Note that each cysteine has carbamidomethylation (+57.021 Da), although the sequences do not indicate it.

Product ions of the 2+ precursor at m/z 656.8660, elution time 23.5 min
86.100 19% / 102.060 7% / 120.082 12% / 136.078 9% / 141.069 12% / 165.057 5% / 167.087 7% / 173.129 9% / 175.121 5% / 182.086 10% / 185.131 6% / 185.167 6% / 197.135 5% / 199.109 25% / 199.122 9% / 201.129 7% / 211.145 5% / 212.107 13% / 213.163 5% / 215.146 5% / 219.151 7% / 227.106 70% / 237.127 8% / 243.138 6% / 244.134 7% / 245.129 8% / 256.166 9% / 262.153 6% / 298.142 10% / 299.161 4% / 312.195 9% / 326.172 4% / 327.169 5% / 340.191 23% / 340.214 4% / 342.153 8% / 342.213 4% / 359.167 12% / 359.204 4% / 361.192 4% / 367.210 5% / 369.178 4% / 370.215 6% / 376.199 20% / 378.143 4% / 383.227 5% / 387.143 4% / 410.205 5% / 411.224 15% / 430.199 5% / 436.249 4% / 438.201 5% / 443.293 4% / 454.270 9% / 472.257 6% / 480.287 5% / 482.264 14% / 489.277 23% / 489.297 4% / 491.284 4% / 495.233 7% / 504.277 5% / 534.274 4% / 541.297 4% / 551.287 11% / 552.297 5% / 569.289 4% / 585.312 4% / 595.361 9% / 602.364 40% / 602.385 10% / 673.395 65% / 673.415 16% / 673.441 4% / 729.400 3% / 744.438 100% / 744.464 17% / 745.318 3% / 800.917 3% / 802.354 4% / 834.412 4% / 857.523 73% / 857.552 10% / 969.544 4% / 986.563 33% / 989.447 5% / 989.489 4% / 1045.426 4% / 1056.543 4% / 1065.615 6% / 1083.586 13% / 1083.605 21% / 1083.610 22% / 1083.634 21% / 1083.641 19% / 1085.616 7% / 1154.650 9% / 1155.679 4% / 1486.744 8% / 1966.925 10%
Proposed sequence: GTAPEIAAIINSR (prob. 99%)
Mods: none; Elemental formula: C56H97N17O19; Calculated monoisotopic mass: 1311.7147 Da; Mass error: +2.1 ppm; Intensity explained: 46%; Cleavages seen: 11 of 12; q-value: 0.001; Neutral mass: 1311.717 Da; Residues the ladder does not order: G1-T2
Peaks accounted for:
mz,ion
175.121,y(1)
185.131,int. IA
212.107,b(3)-18
245.129,y(2)-17
256.166,int. IAA
262.153,y(2)
298.142,int. APE
327.169,b(4)
359.167,y(3)-17
376.199,y(3)
411.224,int. APEI
438.201,b(5)-18
472.257,y(4)-17
482.264,int. PEIAA
489.277,y(4)
541.297,a(6)
551.287,b(6)-18
569.289,b(6)
602.364,y(5)
673.395,y(6)
744.438,y(7)
857.523,y(8)
969.544,y(9)-17
986.563,y(9)
1065.615,y(10)-18
1083.610,y(10)
1154.650,y(11)

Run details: The specimen is from Schistosoma haematobium. Recorded for this sample: run type: fraction series; strain: Egyptian strain; extract: OFFGEL fraction, trypsin digest; fraction: 10. Protein digestion was performed with trypsin. Instrument of acquisition: TripleTOF 5600.